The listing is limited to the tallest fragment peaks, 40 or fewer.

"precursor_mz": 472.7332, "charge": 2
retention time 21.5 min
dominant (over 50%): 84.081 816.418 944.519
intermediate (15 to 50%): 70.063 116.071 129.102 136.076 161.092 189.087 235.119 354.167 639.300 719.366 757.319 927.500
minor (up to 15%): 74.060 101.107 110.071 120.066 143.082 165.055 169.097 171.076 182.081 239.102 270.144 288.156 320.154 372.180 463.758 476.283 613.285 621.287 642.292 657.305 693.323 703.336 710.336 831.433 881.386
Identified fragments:
70.06,Imm-P
74.06,Imm-T
110.07,Imm-H
120.07,y1
235.12,b2
270.14,y3-H2O
288.16,y3
320.15,b6-H2O++
354.17,b3-H2O
372.18,b3
639.30,b6-H2O
657.31,b6
710.34,y7
Candidate: HPHPSTPAT (fairly high, 95%)
Mods: none | Elemental formula: C41H61N13O13 | Calculated mass: 943.4512 Da | Matched intensity: 25% | Bonds covered: 4 of 8 | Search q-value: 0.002 | From protein: Citron Rho-interacting kinase (CIT, O14578) | Stretches of unproven order: H1-P2, P4-T6, P7-A8

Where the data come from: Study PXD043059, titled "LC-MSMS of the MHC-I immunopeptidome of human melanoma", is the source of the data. The material is from Homo sapiens. Sample details: extract: MHC class I immunoprecipitated peptides. The experiment did not involve protease digestion of the sample. Instrument of acquisition: orbitrap.